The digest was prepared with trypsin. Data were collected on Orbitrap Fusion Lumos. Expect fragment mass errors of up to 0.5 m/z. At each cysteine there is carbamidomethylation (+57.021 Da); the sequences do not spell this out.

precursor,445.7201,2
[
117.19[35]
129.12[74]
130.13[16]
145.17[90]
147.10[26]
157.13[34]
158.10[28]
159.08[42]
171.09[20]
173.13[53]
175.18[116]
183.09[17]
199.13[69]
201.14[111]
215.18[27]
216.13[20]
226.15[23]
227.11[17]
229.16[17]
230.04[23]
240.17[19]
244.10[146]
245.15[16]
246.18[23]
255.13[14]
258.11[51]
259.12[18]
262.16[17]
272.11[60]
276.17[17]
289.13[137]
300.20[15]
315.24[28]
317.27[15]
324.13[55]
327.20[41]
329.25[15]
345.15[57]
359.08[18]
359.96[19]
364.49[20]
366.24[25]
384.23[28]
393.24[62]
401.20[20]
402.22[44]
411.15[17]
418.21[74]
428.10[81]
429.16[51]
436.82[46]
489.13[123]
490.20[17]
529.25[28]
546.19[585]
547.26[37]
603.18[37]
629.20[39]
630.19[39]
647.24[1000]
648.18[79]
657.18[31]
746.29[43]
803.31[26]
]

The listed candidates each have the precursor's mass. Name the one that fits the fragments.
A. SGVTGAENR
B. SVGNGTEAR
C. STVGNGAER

Best fit: A
Series b and y, matched ions: 13 for A, 7 for B and 7 for C.

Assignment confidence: 99%
Peak identities:
145.17 b2
157.13 y1-H2O
175.18 y1
226.15 b3-H2O
244.10 b3
272.11 y2-NH3
289.13 y2
327.20 b4-H2O
345.15 b4
384.23 b5-H2O
402.22 b5
418.21 y3
489.13 y4
490.20 y4+i
529.25 y5-NH3
546.19 y5
547.26 y5+i
629.20 y6-H2O
630.19 y6-NH3
647.24 y6
648.18 y6+i
746.29 y7
803.31 y8